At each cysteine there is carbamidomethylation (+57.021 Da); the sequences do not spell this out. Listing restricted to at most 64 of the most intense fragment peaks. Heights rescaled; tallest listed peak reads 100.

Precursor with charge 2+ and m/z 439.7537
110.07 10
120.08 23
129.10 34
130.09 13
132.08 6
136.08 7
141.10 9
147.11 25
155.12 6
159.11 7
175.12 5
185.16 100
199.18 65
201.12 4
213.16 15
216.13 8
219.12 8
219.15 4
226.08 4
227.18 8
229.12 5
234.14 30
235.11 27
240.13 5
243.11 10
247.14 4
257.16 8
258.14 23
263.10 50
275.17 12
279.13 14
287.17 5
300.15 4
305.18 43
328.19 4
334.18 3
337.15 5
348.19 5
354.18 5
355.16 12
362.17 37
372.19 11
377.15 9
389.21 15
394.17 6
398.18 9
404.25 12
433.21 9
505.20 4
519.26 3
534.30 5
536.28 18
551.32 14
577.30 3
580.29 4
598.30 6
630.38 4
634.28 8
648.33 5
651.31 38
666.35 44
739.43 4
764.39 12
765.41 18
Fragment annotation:
y1	147.11
y2	234.14
y3	305.18
y4	404.25
y5	551.32
y6	666.35
y7	765.41
b2	213.16
b3	328.19
y1-H2O	129.10
y1-NH3	130.09
y2-H2O	216.13
y3-H2O	287.17
y6-H2O	648.33
a2	185.16
int. VAS-H2O	240.13
int. VAS	258.14
int. VDF	362.17
int. DFVA	433.21
imm F	120.08
First choice: LVDFVASK (prob. 99%)
Modifications: none
Calculated monoisotopic mass: 877.4909 Da
Matched intensity: 50%
Backbone bonds with an ion: 7 of 7
Observed mass: 877.493 Da
Cleavage: one end was not made by the enzyme
Residues the ladder does not order: none

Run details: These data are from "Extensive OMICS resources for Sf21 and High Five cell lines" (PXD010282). Species in the dataset: Spodoptera frugiperda and Trichoplusia ni. Sample details: strain: Sf21; material: cells; extract: tryptic peptides, high pH reversed-phase prefractionated; method: MaxQuant Andromeda peak list, HCD FTMS. The digestion used trypsin. The peak lists were processed by MaxQuant, which moves fragments of known charge to their 1+ m/z.